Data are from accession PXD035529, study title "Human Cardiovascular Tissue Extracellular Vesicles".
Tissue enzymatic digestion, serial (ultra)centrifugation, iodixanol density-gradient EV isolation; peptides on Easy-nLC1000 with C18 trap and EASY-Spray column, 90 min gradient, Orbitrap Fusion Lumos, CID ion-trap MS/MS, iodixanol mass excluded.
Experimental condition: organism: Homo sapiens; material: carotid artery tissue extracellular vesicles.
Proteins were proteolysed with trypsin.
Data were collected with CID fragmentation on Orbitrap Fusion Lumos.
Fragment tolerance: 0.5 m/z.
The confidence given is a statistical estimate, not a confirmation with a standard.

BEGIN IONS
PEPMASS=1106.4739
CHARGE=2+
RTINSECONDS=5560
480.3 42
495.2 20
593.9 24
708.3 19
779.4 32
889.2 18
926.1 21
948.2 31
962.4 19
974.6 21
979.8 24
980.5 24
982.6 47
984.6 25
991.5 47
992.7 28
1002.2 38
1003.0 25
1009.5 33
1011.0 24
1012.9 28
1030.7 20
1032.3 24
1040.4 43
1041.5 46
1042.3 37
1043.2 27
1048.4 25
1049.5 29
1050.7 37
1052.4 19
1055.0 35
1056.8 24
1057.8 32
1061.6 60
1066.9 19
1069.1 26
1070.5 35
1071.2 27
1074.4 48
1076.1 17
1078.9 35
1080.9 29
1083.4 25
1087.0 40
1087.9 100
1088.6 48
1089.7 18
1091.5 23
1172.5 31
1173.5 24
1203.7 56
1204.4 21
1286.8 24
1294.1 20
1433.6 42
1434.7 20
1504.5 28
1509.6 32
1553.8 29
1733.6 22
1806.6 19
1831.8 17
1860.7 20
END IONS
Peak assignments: 480.3 = y4, 708.3 = y6, 779.4 = y7, 1040.4 = y9, 1203.7 = y10, 1009.5 = b10, 1172.5 = b11, 1433.6 = b13, 1860.7 = b17, 1173.5 = b11 13C, 1434.7 = b13 13C
Interpretation: ETASGDVDSFYNFADIQM(+31.99)GI
Match confidence: possible